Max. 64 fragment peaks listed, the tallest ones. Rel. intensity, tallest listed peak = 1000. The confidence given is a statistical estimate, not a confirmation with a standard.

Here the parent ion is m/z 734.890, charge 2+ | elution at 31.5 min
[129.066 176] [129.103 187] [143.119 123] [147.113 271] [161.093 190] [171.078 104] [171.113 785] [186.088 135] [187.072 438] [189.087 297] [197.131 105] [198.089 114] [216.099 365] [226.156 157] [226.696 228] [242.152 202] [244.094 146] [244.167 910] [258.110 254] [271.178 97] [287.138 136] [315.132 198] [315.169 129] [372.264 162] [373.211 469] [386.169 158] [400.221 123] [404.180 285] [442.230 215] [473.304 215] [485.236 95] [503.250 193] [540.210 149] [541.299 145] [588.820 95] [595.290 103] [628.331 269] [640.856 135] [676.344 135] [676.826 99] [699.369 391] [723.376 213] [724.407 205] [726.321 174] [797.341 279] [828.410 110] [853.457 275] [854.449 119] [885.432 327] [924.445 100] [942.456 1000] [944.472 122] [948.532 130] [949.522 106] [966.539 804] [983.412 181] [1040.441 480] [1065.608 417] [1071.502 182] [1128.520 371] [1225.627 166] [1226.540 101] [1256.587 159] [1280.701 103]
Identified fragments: 147.113 y1 +K, 244.167 y2 +P, 372.264 y3 +K, 473.304 y4 +T, 724.407 y6 +NH, 853.457 y7 +E, 966.539 y8 +L, 1065.608 y9 +V, 1280.701 y11 +SQ, 640.856 y11²⁺, 189.087 b2 +TS, 404.180 b4 +SQ, 503.250 b5 +V, 1225.627 b11, 129.103 y1-H2O, 226.156 y2-H2O, 948.532 y8-H2O, 949.522 y8-NH3, 588.820 y10-NH3²⁺, 171.078 b2-H2O, 258.110 b3-H2O, 386.169 b4-H2O, 485.236 b5-H2O, 161.093 a2, 315.169 int. SQV
Rank 1: TSSQVLENHTKPK
Match confidence: near certain
Formula: C62H105N19O22
Intensity explained: 39%
Bonds covered: 9 of 12
Protein match: DNA repair protein complementing XP-C cells (XPC, Q01831)
Species: Homo sapiens

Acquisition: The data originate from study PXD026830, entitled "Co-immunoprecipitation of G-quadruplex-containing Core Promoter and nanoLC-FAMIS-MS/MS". Sample origin: Homo sapiens. The study asks how G-quadruplex structures in core promoter DNA influence transcription by identifying nuclear proteins that bind a biotin-labeled G4-forming core promoter DNA. Pull-downs with HEK293T nuclear extract were done with or without the G4-stabilizing ligand TMPyP4 (20 µM). Recorded for this sample: strain: HEK293T; material: nuclear extract; extract: pull-down with biotinylated G4-containing core promoter DNA; treatment: vehicle (DMSO). Cleavage enzyme: trypsin. Which instrument and fragmentation? Orbitrap Exploris 480 and HCD.